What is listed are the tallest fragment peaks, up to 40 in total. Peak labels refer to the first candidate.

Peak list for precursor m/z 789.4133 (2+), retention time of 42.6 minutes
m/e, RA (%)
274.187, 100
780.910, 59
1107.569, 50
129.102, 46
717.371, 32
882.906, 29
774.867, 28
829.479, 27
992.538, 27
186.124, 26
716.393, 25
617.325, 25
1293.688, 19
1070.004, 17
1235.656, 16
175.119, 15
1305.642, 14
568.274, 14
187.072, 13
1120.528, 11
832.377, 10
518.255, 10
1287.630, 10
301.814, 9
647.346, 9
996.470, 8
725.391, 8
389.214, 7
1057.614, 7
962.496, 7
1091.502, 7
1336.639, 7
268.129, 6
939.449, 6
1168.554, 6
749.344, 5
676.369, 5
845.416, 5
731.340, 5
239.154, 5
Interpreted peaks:
y1 175.12
y2 274.19
y3 389.21
y4 518.26
y5 617.33
y6 716.39
y7 829.48
y8 992.54
y9 1107.57
y10 1235.66
b2 187.07
b7 749.34
b3-H2O 268.13
b6-H2O 568.27
b7-H2O 731.34
b8-NH3 845.42
precursor-NH3++ 780.91
int GK 186.12
Suggested sequence: EGVGKDYLVVEDVR
ID confidence: firm
Mods: none
Chemical formula: C69H112N18O24
Monoisotopic mass: 1576.8097 Da
Precursor mass error: +1.5 ppm
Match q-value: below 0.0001
Protein's organism: Sordaria macrospora
Neutral mass: 1576.812 Da

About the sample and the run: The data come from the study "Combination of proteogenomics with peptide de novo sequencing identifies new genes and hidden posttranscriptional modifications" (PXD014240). The analysed material came from Sordaria macrospora. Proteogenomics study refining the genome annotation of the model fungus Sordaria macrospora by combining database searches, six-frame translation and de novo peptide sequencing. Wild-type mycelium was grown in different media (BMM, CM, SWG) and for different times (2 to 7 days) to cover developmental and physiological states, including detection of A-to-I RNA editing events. Recorded for this sample: strain: R19027 (wild type); genotype: wild type; genome: PRJNA391581; material: mycelium; time: 7 days; medium: BMM liquid medium; method: trypsin digestion, pH 8. Protease used: trypsin.